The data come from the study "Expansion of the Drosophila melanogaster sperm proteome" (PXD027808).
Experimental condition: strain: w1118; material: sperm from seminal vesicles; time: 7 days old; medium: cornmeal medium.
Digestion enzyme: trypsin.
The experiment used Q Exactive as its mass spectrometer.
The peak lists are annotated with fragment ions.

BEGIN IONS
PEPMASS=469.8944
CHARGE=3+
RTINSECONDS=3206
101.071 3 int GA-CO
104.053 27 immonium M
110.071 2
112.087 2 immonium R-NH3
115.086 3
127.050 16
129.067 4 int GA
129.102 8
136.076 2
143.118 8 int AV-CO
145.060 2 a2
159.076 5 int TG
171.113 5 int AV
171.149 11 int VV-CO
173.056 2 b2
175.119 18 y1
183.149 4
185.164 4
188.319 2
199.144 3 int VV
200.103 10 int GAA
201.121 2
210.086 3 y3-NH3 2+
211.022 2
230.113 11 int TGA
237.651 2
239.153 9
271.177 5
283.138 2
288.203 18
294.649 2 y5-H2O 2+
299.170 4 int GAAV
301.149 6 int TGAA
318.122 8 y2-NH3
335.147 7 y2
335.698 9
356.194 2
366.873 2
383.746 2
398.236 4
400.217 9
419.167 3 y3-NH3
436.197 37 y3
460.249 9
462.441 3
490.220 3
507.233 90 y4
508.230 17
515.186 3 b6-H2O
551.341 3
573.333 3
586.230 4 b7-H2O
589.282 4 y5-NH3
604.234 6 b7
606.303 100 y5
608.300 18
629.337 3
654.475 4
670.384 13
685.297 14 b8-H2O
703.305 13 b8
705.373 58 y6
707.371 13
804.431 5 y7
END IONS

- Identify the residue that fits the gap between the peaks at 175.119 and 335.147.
  The separation is 160.028, consistent with cysteine (C) with carbamidomethylation at residue mass 160.031.

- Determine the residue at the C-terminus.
  R (arginine).

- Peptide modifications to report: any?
  Yes; carbamidomethylation on C13.

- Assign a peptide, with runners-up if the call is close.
  GDMTGAAVVVATC(cam)R
Confidence: 99%
Also possible: -

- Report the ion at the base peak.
  m/z: 606.303 | Ion: y5 | Description: the last 5 residues (VATCR), charge 1+

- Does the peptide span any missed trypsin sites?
  No missed sites.

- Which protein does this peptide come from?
  Cytosol aminopeptidase (S-Lap1, Q9VSM6), residues 333 to 346 (other genes whose proteins hold it: 1).